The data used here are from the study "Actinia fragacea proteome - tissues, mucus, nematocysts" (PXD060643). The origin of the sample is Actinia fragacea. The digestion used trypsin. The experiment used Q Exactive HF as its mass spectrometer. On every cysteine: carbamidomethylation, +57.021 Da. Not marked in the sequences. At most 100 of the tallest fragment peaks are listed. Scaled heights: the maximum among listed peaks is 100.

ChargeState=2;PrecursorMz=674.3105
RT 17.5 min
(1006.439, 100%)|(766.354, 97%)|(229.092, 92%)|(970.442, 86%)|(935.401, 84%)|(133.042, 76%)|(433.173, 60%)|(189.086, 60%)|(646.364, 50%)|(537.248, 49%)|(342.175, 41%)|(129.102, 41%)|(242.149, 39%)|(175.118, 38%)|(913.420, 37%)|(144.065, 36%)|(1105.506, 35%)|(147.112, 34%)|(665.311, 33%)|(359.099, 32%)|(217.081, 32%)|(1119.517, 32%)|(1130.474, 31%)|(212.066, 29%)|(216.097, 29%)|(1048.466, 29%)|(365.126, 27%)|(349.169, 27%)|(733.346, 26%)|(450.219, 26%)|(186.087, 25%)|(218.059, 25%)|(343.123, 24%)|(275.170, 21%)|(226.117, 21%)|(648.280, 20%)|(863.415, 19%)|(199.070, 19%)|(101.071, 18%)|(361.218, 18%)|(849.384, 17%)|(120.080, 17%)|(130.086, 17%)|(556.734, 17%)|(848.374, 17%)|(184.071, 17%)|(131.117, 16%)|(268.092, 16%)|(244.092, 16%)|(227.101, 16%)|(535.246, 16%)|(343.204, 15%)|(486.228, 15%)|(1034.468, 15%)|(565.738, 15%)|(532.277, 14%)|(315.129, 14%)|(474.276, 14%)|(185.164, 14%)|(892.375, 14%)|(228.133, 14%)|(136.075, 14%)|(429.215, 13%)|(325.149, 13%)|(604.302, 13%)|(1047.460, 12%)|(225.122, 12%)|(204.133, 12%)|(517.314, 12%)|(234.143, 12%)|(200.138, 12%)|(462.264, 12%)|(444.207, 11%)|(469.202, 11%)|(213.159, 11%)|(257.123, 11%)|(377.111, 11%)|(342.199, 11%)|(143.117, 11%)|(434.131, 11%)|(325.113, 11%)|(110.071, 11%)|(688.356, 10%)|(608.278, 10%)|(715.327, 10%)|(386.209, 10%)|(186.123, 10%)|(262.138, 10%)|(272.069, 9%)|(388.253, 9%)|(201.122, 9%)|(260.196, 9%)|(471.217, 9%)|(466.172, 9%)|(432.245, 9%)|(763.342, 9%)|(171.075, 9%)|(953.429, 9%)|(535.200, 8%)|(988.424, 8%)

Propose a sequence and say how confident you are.
  NNLASDEQDSVR (0.99)

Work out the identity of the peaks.
ion	m/z
immonium Q	101.071
y1	175.118
b2-NH3	212.066
b2	229.092
b3-NH3	325.149
b3	342.175
y3-H2O	343.204
y3	361.218
y5	604.302
y11-H2O++	608.278
y6-H2O	715.327
y6	733.346
y7	848.374
y7 isotope	849.384
y8	935.401
y9-H2O	988.424
y9	1006.439
y10	1119.517

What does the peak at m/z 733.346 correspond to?
Ion y6 is the peak at m/z 733.346: the last 6 residues (EQDSVR), charge 1+.

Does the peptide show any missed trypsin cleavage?
None were missed.

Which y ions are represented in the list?
y1, y3, y5, y6, y7, y8, y9 and y10.